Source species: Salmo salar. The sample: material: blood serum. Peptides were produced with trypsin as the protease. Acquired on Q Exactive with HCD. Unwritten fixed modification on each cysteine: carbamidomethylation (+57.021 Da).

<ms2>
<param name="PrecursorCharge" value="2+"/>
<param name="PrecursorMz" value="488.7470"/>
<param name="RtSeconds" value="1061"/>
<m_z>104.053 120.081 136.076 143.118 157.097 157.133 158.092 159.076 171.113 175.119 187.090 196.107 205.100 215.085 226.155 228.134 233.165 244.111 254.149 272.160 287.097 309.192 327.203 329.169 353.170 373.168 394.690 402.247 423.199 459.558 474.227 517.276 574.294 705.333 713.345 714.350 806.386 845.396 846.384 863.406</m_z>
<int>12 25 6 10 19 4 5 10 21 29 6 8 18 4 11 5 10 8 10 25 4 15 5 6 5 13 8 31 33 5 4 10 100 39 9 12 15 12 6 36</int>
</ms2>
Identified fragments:
- 175.12: y1 +R
- 402.25: y3 +NL
- 517.28: y4 +D
- 574.29: y5 +G
- 705.33: y6 +M
- 353.17: y6^2
- 806.39: y7 +T
- 863.41: y8 +G
- 171.11: b2 +LG
- 272.16: b3 +T
- 158.09: y1-17
- 394.69: y7-18^2
- 845.40: y8-18
- 846.38: y8-17
- 423.20: y8-18^2
- 254.15: b3-18
- 143.12: a2
- 159.08: int(GT)
- 228.13: int(NL)
- 287.10: int(GDN)
- 104.05: imm(M)
Peptide call: LGTMGDNLR, firm, 99%
Modified residues: none; Formula: C39H69N13O14S; Theoretical neutral mass: 975.4808 Da; Mass error: -1.3 ppm; Bond coverage: 7 of 8; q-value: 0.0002; Protein: Complement C1q-like protein 2 isoform X1 (LOC106601034, A0A1S3R8C1); Protein positions: 67-75; Neutral mass: 975.479 Da; Order not fixed by the main ion series: N7-L8